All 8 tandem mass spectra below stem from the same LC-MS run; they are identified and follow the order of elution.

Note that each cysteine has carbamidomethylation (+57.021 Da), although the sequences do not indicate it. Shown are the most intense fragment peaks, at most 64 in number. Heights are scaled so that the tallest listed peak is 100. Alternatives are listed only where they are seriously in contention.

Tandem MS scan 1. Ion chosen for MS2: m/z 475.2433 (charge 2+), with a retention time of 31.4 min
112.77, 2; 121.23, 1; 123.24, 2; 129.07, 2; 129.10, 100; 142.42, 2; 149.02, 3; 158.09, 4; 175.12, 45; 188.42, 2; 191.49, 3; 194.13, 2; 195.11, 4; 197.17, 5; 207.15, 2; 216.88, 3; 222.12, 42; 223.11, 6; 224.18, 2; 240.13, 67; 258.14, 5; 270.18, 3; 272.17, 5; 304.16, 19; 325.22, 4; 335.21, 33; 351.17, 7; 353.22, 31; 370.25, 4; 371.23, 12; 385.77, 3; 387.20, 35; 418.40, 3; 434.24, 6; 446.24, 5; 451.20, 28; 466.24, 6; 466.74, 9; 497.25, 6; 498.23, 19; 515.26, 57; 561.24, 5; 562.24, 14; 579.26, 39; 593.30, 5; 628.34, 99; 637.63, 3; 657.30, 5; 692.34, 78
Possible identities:
1. EKLQM[Oxidation]ER (confident, 99%)
Fragment matches:
158.09,y1-NH3
175.12,y1
240.13,b2-H2O
258.14,b2
304.16,y2
353.22,b3-H2O
370.25,internal KLQ
371.23,b3
387.20,y3-CH4SO
451.20,y3
466.24,precursor-H2O 2+
466.74,precursor-NH3 2+
515.26,y4-CH4SO
561.24,y4-H2O
562.24,y4-NH3
579.26,y4
628.34,y5-CH4SO
692.34,y5

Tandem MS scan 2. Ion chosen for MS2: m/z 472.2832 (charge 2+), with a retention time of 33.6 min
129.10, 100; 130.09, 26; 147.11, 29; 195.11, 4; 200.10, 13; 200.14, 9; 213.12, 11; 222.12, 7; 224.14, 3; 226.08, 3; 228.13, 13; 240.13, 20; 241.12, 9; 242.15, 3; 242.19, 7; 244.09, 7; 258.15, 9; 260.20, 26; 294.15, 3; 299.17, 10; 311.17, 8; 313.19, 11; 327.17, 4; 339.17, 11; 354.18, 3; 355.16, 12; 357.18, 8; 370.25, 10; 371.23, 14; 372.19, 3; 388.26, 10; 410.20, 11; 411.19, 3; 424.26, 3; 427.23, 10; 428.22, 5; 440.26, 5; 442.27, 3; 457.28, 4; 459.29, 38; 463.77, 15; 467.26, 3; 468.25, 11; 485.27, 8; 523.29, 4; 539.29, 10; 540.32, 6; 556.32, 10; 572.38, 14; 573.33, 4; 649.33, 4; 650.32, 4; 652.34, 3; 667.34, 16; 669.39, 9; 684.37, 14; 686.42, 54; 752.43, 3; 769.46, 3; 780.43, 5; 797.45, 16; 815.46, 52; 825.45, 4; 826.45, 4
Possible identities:
1. KENIAQLK (confident, 99%)
Fragment matches:
129.10,y1-H2O
130.09,y1-NH3
147.11,y1
200.10,internal AQ
200.14,internal NI-CO
226.08,internal EN-H2O
228.13,internal NI
240.13,b2-H2O
241.12,b2-NH3
242.15,internal QL
242.19,y2-H2O
244.09,internal EN
258.15,b2
260.20,y2
299.17,internal NIA
313.19,internal IAQ
339.17,internal ENI-H2O
354.18,b3-H2O
355.16,b3-NH3
357.18,internal ENI
370.25,y3-H2O
371.23,y3-NH3
372.19,b3
388.26,y3
427.23,internal NIAQ
428.22,internal ENIA
442.27,y4-NH3
457.28,a4
459.29,y4
463.77,precursor-NH3 2+
467.26,b4-H2O
468.25,b4-NH3
485.27,b4
539.29,b5-NH3
572.38,y5
667.34,b6-NH3
669.39,y6-NH3
684.37,b6
686.42,y6
769.46,a7
780.43,b7-NH3
797.45,b7
815.46,y7

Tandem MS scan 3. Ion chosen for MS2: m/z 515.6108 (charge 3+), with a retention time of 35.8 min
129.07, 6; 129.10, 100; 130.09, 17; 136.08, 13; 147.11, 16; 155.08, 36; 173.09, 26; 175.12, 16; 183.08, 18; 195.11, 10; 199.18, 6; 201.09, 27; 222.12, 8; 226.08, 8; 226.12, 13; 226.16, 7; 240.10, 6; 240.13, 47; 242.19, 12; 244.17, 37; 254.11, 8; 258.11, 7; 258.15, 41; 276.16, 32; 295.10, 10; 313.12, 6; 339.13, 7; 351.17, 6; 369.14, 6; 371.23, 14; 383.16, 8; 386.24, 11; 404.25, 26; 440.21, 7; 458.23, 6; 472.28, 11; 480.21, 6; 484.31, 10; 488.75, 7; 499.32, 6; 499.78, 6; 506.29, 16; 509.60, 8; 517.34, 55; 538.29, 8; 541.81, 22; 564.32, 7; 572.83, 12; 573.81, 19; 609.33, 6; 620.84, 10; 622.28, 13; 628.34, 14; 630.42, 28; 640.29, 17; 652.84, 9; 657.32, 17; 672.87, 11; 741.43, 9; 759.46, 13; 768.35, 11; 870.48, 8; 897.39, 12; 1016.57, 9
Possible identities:
1. EAAEKEQELLKQ[Deamidated]K (confident, 99%)
Fragment matches:
129.10,y1-H2O
130.09,y1-NH3
147.11,y1
173.09,a2
183.08,b2-H2O
201.09,b2
240.10,internal EQ-H2O
242.19,internal LK
254.11,b3-H2O
258.11,internal EQ
258.15,y2-H2O
276.16,y2
371.23,y6-H2O 2+
383.16,b4-H2O
386.24,y3-H2O
404.25,y3
484.31,internal ELLK
499.32,y4-H2O
499.78,y8-H2O 2+
509.60,precursor-H2O 3+
517.34,y4
564.32,y9-NH3 2+
572.83,y9 2+
630.42,y5
640.29,b6-H2O
672.87,y11 2+
759.46,y6
768.35,b7-H2O
897.39,b8-H2O

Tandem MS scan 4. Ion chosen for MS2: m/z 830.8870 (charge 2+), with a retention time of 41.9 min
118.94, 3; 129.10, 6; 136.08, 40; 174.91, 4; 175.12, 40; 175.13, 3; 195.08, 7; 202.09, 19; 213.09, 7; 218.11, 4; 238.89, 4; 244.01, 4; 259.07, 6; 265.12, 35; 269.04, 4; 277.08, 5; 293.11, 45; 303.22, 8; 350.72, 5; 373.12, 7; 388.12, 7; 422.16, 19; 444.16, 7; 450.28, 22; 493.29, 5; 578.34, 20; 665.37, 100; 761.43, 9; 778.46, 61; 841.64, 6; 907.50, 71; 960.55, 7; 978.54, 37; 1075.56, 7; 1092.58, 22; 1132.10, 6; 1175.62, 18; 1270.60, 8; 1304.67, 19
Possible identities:
1. YEEM[Oxidation]NAEISQFKR (confident, 99%)
Fragment matches:
136.08,immonium Y
175.12,y1
259.07,internal EM[Oxidation]-H2O
265.12,a2
277.08,internal EM[Oxidation]
293.11,b2
303.22,y2
422.16,b3
450.28,y3
578.34,y4
665.37,y5
761.43,y6-NH3
778.46,y6
907.50,y7
978.54,y8
1075.56,y9-NH3
1092.58,y9
1175.62,y10-CH4SO
1304.67,y11-CH4SO

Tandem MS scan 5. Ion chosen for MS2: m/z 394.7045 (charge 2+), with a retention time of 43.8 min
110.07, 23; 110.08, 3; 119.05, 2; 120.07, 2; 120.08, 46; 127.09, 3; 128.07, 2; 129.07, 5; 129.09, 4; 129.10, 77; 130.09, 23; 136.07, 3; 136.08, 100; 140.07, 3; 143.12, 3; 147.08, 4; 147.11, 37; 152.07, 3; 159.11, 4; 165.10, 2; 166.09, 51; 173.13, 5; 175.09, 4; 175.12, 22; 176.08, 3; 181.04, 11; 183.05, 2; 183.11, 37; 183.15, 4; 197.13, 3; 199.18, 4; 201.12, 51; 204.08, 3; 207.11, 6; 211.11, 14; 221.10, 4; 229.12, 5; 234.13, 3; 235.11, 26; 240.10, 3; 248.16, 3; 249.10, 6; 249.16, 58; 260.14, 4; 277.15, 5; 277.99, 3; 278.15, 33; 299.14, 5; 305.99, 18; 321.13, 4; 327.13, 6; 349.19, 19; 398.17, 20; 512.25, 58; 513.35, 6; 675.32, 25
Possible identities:
1. LYYAMK (confident, 98%)
Fragment matches:
129.10,y1-H2O
130.09,y1-NH3
136.08,immonium Y
147.11,y1
207.11,internal YA-CO
235.11,internal YA
249.16,a2
260.14,y2-H2O
277.15,b2
278.15,y2
299.14,internal YY-CO
327.13,internal YY
349.19,y3
398.17,internal YYA
512.25,y4
675.32,y5

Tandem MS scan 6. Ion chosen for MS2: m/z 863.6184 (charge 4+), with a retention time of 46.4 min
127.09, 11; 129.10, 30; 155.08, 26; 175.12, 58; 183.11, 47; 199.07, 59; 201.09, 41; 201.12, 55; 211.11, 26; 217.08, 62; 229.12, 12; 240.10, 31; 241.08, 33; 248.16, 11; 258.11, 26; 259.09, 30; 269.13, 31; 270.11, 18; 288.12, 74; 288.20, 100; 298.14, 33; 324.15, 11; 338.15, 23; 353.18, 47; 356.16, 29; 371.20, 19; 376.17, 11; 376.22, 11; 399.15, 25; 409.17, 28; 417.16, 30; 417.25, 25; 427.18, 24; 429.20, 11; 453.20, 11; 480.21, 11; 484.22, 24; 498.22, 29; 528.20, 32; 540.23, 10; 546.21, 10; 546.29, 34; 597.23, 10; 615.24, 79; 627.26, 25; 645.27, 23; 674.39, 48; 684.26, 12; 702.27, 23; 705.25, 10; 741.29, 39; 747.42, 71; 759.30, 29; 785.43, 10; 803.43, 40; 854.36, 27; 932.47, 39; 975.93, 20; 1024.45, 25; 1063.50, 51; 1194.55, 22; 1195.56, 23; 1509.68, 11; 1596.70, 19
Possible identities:
1. EVSEAEPGGGSSGDSGPPEESGQEMMEEKEEIR at M+1 (probable, 90%)
Fragment matches:
175.12,y1
201.12,a2
211.11,b2-H2O
229.12,b2
269.13,internal PGGG
270.11,internal SEA-H2O
288.12,internal SEA
288.20,y2
298.14,b3-H2O
324.15,internal PPE
356.16,internal PGGGS
417.16,internal SEAE
417.25,y3
427.18,b4-H2O
453.20,internal PPEE
498.22,b5-H2O
540.23,internal PPEES
546.29,y4
627.26,b6-H2O
645.27,b6
674.39,y5
785.43,y6-H2O
803.43,y6
854.36,y14-NH3 2+
932.47,y7
975.93,y16 2+
1024.45,y17 2+
1063.50,y8
1194.55,y9
1195.56,y9 M+1

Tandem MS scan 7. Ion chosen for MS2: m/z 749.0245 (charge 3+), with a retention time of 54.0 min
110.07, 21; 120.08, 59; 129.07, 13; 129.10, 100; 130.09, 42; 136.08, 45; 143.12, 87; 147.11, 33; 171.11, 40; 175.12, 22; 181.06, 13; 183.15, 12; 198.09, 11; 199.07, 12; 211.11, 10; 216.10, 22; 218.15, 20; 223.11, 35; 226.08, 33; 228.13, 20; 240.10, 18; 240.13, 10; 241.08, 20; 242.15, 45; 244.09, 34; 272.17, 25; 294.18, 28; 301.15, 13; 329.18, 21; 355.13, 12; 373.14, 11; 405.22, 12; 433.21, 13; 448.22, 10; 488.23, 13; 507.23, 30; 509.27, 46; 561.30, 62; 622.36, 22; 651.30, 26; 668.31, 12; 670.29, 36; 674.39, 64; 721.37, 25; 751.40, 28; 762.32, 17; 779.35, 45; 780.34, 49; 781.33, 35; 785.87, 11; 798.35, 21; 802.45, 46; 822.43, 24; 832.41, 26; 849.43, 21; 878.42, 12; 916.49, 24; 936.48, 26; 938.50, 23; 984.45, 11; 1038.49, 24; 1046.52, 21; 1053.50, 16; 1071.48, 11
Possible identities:
1. KGDFLLQNEESSVQYCQ[Deamidated]AK (probable, 90%)
Fragment matches:
120.08,immonium F
129.10,y1-H2O
130.09,y1-NH3
136.08,immonium Y
147.11,y1
216.10,b4-NH3 2+
218.15,y2
301.15,b3
329.18,b6-NH3 2+
355.13,internal NEE-H2O
373.14,internal NEE
433.21,internal GDFL
448.22,b4
507.23,y4
561.30,b5
670.29,y5
674.39,b6
781.33,y6-NH3
798.35,y6
802.45,b7
916.49,b8
984.45,y8
1071.48,y9

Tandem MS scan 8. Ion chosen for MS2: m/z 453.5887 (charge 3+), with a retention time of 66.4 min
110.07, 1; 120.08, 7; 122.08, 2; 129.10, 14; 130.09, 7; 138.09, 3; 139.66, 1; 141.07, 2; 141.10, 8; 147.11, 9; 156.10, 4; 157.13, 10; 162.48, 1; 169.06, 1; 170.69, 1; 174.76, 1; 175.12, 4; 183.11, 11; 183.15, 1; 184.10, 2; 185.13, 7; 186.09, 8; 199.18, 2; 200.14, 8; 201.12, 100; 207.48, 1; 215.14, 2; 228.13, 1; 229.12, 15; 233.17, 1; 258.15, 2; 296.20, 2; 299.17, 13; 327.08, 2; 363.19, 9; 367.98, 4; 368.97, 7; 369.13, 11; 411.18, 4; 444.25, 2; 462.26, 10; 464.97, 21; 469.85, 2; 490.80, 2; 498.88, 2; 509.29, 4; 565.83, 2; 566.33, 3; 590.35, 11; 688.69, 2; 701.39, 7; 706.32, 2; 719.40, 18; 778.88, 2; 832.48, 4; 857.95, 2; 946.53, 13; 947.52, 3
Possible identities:
1. DLLANIEKVSEK (confident, 99%)
Fragment matches:
129.10,y1-H2O
130.09,y1-NH3
147.11,y1
157.13,internal LA-CO
185.13,internal LA
186.09,internal AN
200.14,internal NI-CO
201.12,a2
228.13,internal NI
229.12,b2
258.15,y2-H2O
299.17,internal LAN
363.19,y3
444.25,y4-H2O
462.26,y4
509.29,y9 2+
565.83,y10 2+
590.35,y5
701.39,y6-H2O
719.40,y6
832.48,y7
946.53,y8

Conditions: The sample was obtained from Homo sapiens. Proteolysis: trypsin. How were the ions fragmented? By HCD.